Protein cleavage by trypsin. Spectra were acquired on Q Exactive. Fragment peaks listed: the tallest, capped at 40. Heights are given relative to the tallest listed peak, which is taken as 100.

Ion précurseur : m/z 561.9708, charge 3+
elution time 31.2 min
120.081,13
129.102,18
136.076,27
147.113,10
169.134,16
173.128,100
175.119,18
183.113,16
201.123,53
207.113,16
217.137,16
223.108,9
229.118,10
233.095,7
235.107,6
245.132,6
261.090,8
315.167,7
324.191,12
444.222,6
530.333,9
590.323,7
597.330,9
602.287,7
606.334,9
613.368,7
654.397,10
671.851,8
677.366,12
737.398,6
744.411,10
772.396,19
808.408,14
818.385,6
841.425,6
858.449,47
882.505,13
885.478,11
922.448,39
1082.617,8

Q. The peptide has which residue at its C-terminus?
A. The residue is lysine (K).

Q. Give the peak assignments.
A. [(201.12, "a2"), (129.10, "y1-H2O"), (882.51, "y7"), (324.19, "b3-H2O"), (229.12, "b2"), (654.40, "y5"), (147.11, "y1"), (597.33, "y10-H2O++"), (606.33, "y10++"), (1082.62, "y9"), (671.85, "y11++"), (602.29, "b5")]

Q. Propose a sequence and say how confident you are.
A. EVLMESIDIHELKK (confidence 99%)
Probable second peptide in the scan: TVNMM(+15.99)ELIR, charge 2, m/z 561.79; its peaks: y1 175.12, b3 315.17, y4 530.33, y5 677.37, y6 808.41, y7 922.45